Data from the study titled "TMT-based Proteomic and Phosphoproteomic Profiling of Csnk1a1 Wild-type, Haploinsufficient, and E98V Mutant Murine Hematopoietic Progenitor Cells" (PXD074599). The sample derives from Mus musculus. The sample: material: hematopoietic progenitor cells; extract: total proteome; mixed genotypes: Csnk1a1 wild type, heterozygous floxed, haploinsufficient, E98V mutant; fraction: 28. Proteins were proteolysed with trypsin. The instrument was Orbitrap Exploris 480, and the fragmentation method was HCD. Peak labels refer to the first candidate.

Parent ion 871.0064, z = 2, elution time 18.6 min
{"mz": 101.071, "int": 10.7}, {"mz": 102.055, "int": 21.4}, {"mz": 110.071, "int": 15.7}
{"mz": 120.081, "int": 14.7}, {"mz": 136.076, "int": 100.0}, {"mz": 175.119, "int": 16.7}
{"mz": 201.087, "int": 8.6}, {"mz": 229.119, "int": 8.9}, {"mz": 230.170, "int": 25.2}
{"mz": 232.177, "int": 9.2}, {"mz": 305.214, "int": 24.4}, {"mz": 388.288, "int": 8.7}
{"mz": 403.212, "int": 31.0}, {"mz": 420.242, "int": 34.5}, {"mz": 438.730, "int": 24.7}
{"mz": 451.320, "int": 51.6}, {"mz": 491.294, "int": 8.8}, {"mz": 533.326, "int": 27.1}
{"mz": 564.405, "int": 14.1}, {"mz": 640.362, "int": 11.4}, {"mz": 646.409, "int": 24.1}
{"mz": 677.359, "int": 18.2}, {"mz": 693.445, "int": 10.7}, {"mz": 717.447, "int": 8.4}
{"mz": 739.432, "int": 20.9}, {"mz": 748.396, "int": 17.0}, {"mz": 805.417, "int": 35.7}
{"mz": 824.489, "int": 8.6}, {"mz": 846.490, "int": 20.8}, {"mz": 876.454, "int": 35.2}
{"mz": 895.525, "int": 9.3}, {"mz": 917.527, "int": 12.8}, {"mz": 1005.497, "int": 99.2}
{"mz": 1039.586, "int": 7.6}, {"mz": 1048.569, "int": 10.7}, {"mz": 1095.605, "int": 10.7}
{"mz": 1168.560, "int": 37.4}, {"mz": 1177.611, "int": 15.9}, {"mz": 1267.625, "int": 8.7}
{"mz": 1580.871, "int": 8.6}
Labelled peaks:
451.320  y1 +K[+304.2071]
564.405  y2 +I
693.445  y3 +E
824.489  y4 +M
895.525  y5 +A
1095.605  y7 +AE
420.242  b1 +[+304.2071]-D
533.326  b2 +L
646.409  b3 +I
717.447  b4 +A
846.490  b5 +E
917.527  b6 +A
1048.569  b7 +M
1177.611  b8 +E
102.055  imm. E
305.214  whole tag
Candidate: [+304.2071]-DLIAEAMEIK[+304.2071]
Est. probability: 0.99
PTMs: a TMTpro tag on the N-terminus and a TMTpro tag on K10; Bond coverage: 9 of 9; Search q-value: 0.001; Residues the ladder does not order: none